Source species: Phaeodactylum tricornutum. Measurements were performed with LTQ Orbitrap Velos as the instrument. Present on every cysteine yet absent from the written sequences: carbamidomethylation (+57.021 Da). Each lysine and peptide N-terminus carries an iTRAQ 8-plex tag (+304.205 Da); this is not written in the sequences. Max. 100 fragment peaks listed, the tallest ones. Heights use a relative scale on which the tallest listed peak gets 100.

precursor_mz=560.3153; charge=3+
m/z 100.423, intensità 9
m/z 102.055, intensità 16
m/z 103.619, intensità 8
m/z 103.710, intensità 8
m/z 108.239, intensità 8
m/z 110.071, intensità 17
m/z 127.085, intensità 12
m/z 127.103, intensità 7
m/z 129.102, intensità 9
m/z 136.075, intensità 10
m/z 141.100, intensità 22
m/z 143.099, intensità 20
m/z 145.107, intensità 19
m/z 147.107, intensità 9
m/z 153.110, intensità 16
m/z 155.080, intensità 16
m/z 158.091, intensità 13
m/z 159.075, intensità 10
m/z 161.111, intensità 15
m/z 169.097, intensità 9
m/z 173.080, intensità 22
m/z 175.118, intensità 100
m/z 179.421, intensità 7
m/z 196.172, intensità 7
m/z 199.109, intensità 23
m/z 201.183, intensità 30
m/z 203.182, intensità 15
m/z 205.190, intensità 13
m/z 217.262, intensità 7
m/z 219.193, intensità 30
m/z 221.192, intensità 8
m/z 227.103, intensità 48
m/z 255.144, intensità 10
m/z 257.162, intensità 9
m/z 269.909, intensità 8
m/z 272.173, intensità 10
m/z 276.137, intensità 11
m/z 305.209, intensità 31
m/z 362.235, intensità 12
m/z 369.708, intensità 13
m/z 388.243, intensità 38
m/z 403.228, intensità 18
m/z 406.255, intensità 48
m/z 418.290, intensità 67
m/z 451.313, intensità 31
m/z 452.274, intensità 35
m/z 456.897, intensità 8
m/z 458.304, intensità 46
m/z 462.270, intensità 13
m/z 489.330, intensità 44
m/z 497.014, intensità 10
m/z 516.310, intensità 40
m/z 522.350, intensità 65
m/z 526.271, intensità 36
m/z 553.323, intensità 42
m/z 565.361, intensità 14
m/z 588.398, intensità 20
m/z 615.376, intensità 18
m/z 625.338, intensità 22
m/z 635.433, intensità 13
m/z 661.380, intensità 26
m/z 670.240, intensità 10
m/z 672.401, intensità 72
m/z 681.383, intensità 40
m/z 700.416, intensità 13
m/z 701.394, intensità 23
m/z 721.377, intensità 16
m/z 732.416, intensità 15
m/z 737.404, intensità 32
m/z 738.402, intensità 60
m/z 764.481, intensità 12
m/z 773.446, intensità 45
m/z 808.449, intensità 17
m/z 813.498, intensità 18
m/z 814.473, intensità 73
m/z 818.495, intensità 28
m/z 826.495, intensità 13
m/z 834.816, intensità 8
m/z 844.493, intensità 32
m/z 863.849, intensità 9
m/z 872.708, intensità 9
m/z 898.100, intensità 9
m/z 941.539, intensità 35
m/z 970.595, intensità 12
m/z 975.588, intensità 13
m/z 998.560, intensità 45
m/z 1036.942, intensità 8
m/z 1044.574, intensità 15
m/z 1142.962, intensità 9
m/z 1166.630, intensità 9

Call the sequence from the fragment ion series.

Given a precursor m/z of 560.3153 and a charge of 3+, the neutral mass equals 1677.924 Da.

y ions read from the C-terminal end; the starting point is water plus a proton (19.018):
y1 175.118: +156.100 = R
y3 403.228: +228.110 = a gap that fits D + L/I, or E + V, or M + P (order open)
y4 516.310: +113.082 = L/I
y5 615.376: +99.066 = V
y6 672.401: +57.025 = G
y7 773.446: +101.045 = T
y8 844.493: +71.047 = A
y9 941.539: +97.046 = P
y10 998.560: +57.021 = G
Spacing between the final y ion and MH+: 680.37 = a gap that this step does not resolve

b series, reading in from the N-terminus, initial value a proton (1.007):
b1 406.255: +405.248 = T with the terminal +304.21
b2 553.323: +147.068 = F
b3 681.383: +128.060 = Q
b4 738.402: +57.019 = G

What the steps support is TFQGPATGVL{228.110}R; they leave the rest open. Any L could be I.

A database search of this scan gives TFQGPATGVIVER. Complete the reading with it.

228.110: VE, 228.111 by calculation
Its calculated mass is 1677.936 Da, and the precursor gives 1677.924.

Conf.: near certain
Fragment assignments: y1 175.118 | y6 672.401 | b4 738.402 | b1 406.255 | y10 998.560 | y7 773.446 | b2 553.323 | b3 681.383 | y4 516.310 | y9 941.539 | y8 844.493 | whole tag 305.209 | y3 403.228 | y5 615.376 | immonium E 102.055 | b4-NH3 721.377 | y1-NH3 158.091 | y9-H2O 2+ 462.270